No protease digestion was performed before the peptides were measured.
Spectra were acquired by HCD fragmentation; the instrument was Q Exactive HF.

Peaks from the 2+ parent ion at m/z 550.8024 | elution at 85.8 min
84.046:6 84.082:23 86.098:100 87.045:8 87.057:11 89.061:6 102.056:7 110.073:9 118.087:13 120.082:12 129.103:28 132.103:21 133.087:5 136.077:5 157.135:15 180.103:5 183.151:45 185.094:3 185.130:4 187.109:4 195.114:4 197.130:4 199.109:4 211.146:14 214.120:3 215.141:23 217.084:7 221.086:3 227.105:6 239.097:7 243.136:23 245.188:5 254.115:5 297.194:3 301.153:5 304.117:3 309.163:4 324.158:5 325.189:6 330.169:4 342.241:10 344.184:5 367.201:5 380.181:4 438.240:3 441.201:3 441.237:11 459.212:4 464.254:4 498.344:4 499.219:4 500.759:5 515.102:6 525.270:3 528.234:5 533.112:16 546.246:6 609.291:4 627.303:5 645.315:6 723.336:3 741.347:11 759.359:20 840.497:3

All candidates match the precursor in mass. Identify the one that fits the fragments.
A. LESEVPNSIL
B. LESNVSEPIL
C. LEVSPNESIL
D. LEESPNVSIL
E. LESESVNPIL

Answer: E (LESESVNPIL). Compare the matched b and y ions: 5 for A, 6 for B, 4 for C, 4 for D and 9 for E.

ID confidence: 99%
Peak labels:
y1: 132.103
y2: 245.188
y3: 342.241
b2: 243.136
b3: 330.169
b4: 459.212
b5: 546.246
b6: 645.315
b7: 759.359
b4-H2O: 441.201
b5-H2O: 528.234
b6-H2O: 627.303
b7-H2O: 741.347
a2: 215.141
int SVN: 301.153
int SES: 304.117
int NPI: 325.189
immonium E-H2O: 84.046
immonium L/I: 86.098
immonium N: 87.057
immonium E: 102.056